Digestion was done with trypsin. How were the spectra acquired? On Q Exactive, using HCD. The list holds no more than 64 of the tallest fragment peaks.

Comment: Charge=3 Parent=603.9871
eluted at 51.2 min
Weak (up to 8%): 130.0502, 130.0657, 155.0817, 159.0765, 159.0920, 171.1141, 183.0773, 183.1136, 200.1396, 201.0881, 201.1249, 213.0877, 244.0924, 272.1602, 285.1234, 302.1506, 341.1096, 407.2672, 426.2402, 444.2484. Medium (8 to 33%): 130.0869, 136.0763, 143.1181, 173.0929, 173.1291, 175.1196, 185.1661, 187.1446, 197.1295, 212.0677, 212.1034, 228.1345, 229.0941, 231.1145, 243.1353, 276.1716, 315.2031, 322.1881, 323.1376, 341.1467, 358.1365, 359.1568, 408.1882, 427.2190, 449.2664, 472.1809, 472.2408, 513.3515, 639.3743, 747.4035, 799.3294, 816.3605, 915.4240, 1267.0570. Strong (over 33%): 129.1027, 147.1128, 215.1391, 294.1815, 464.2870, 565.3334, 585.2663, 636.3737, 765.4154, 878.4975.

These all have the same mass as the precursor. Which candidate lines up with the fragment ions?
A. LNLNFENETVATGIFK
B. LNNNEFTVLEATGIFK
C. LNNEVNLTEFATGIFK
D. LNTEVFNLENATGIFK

Which one? B, LNNNEFTVLEATGIFK. The number of matched b and y ions is 7 for A, 10 for B, 7 for C and 7 for D.

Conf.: 99%
Fragment annotation: 129.1027 = y1-H2O; 130.0869 = y1-NH3; 143.1181 = int(GI-CO); 147.1128 = y1; 155.0817 = int(AT-H2O); 159.0765 = int(TG); 171.1141 = int(GI); 173.0929 = int(AT); 173.1291 = int(TV-CO); 183.0773 = int(EA-H2O); 183.1136 = int(TV-H2O); 200.1396 = a2; 201.0881 = int(EA); 201.1249 = int(TV); 215.1391 = int(LE-CO); 228.1345 = b2; 229.0941 = int(NN); 243.1353 = int(LE); 244.0924 = int(NE); 272.1602 = int(TGI); 276.1716 = y2-H2O; 294.1815 = y2; 358.1365 = int(NNE); 359.1568 = int(EATG); 407.2672 = y3; 464.2870 = y4; 472.1809 = int(NNNE); 565.3334 = y5; 585.2663 = b5; 636.3737 = y6; 747.4035 = y7-H2O; 765.4154 = y7; 816.3605 = b7-NH3; 878.4975 = y8; 915.4240 = b8-NH3